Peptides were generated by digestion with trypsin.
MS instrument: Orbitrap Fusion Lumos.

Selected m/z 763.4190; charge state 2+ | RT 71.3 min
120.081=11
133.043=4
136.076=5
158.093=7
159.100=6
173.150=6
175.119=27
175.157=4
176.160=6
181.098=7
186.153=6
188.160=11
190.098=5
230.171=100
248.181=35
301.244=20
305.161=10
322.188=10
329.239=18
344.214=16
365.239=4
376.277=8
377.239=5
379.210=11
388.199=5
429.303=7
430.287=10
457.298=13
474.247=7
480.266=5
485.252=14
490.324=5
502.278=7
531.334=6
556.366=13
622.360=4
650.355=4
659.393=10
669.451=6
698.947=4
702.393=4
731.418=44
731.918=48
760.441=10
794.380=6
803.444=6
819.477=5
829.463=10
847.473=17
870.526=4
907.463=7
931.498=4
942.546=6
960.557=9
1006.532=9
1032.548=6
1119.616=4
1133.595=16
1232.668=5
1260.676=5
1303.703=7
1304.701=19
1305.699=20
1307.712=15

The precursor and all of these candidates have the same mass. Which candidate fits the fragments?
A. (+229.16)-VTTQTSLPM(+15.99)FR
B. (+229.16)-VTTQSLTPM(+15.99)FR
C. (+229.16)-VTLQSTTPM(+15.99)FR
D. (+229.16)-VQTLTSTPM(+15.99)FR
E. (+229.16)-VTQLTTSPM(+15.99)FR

Answer: A

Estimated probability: 0.99
Explained peaks: 230.171 [cleaved tag], 731.918 [p-CH4SO++ 13C], 731.418 [p-CH4SO++], 175.119 [y1+], 301.244 [a1+], 329.239 [b1+], 847.473 [b6+], 1133.595 [y10-CH4SO+], 120.081 [imm F], 430.287 [b2+], 659.393 [b4+], 760.441 [b5+], 305.161 [y2-NH3+], 829.463 [b6-H2O+], 322.188 [y2+], 960.557 [b7+], 502.278 [y4-CH4SO+], 158.093 [y1-NH3+], 803.444 [y7-CH4SO+], 942.546 [b7-H2O+], 531.334 [b3+], 1032.548 [y9-CH4SO+], 819.477 [a6+], 702.393 [y6-CH4SO+], 931.498 [y8-CH4SO+]